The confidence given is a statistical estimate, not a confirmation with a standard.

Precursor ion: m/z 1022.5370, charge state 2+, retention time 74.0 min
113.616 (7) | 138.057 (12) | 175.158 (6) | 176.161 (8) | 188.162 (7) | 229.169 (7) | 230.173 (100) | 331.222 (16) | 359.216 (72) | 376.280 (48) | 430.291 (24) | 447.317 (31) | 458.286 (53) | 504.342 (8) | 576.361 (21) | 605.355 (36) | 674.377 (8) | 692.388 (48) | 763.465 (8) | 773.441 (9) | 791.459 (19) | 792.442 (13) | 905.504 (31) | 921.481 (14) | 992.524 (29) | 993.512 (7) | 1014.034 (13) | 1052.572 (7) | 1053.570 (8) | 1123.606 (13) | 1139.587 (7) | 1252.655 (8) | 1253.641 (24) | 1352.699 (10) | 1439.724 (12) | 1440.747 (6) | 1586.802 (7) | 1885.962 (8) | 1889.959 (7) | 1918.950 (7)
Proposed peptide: [TMT6plex]-EVFSVNFAESEEAK[TMT6plex]
Estimated probability: 90%
Calculated monoisotopic mass: 2043.0566 Da
Intensity explained: 88%
Cleavages seen: 12 of 13
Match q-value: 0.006
Neutral mass: 2043.059 Da
Termini: one end was not made by the enzyme
Marked peaks: y(1) 376.280, y(2) 447.317, y(3) 576.361, y(5) 792.442, y(6) 921.481, y(7) 992.524, y(8) 1139.587, y(9) 1253.641, y(10) 1352.699, y(11) 1439.724, y(12) 1586.802, b(1) 359.216, b(2) 458.286, b(3) 605.355, b(4) 692.388, b(5) 791.459, b(6) 905.504, b(7) 1052.572, b(8) 1123.606, b(9) 1252.655, b(4)-H2O 674.377, b(5)-H2O 773.441, a(1) 331.222, a(2) 430.291, a(5) 763.465, parent-NH3 2+ 1014.034, intact tag 230.173, b(7) M+1 1053.570

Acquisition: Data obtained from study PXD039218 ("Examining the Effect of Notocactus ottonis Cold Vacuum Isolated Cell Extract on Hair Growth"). Recorded for this sample: organism: Mus musculus; material: skin; treatment: vehicle (propylene glycol, ethanol, water); time: 1 week; fraction: 4. Digestion enzyme: trypsin. The measurements used Q Exactive as the mass spectrometer and HCD for fragmentation.